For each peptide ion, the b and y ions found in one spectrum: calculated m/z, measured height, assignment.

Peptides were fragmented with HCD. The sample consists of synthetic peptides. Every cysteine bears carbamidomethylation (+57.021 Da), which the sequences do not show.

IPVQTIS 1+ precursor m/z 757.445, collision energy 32
211.144 57 b2
310.213 36 b3
438.271 88 b4
448.240 27 y4
539.319 100 b5
644.361 36 y6
652.403 30 b6

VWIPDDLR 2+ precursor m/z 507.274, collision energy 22
286.155 83 b2
288.203 6 y2
308.158 1 y5^2
364.701 6 y6^2
399.239 19 b3
403.230 1 y3
457.740 2 y7^2
615.310 100 y5
728.394 42 y6
914.473 3 y7

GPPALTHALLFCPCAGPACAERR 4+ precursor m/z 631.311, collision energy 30
155.081 26 b2
166.114 2 y2^2
175.119 3 y1
252.134 2 b3
323.171 2 b4
331.220 4 y2
373.203 2 b8^2
415.526 12 y11^3
429.745 2 b9^2
458.725 3 y8^2
468.869 4 y12^3
486.287 3 b10^2
494.243 7 y9^2
559.821 2 b11^2
574.258 5 y10^2
622.785 74 y11^2
662.647 7 y17^3
688.363 1 b13^2
696.329 5 y18^3
702.800 17 y12^2
734.024 7 y19^3
745.399 5 b8
757.703 13 y20^3
768.379 1 b14^2
776.334 24 y13^2
790.054 100 y21^3
832.876 16 y14^2
858.483 6 b9
889.418 22 y15^2
924.937 21 y16^2
971.567 8 b10
993.466 16 y17^2
1043.990 11 y18^2
1100.532 3 y19^2
1118.636 4 b11
1136.051 1 y20^2
1278.666 2 b12

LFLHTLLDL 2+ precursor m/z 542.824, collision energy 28
132.102 66 y1
247.129 100 y2
261.160 14 b2
360.213 5 y3
363.221 4 b6^2
419.763 2 b7^2
477.276 22 b8^2
511.303 13 b4
612.350 29 b5
711.404 4 y6
725.434 69 b6
824.488 19 y7
838.519 54 b7
953.545 88 b8
971.556 11 y8

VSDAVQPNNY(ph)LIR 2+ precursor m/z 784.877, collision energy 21
175.119 4 y1
288.203 1 y2
302.135 3 b3
373.172 22 b4
401.287 1 y3
472.240 29 b5
485.231 2 y7^2
549.261 13 y8^2
598.795 4 y9^2
600.299 43 b6
634.313 4 y10^2
644.317 1 y4
691.827 5 y11^2
735.343 3 y12^2
758.360 1 y5
872.403 2 y6
969.455 100 y7
1097.514 13 y8
1196.582 5 y9
1394.635 2 b12

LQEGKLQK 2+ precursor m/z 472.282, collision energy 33
147.113 44 y1
242.150 41 b2
275.171 12 y2
287.190 2 y5^2
371.193 6 b3
388.255 19 y3
415.740 10 y7^2
516.350 4 y4
556.309 14 b5
573.372 30 y5
702.414 100 y6
797.452 8 b7
830.473 16 y7

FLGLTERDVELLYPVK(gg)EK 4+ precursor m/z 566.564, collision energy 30
147.113 2 y1
261.160 17 b2
276.155 3 y2
318.181 5 b3
357.711 100 y5^2
431.265 2 b4
439.243 19 y6^2
466.745 1 b8^2
516.280 4 b9^2
518.293 29 y3
580.801 33 b10^2
617.362 14 y4
637.343 14 b11^2
693.885 1 b12^2
714.414 86 y5
877.478 11 y6
932.484 1 b8
990.562 1 y7
1031.552 2 b9
1160.595 17 b10
1273.679 14 b11
1386.763 3 b12

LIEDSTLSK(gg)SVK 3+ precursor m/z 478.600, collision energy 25
147.113 21 y1
227.175 29 b2
246.181 4 y2
331.695 8 y5^2
333.213 16 y3
388.237 11 y6^2
471.245 7 b4
482.277 11 y8^2
558.277 7 b5
575.351 19 y4
604.312 59 y10^2
659.325 13 b6
660.854 51 y11^2
662.383 100 y5
772.409 4 b7
775.467 49 y6
876.515 9 y7
963.547 9 y8
1078.574 12 y9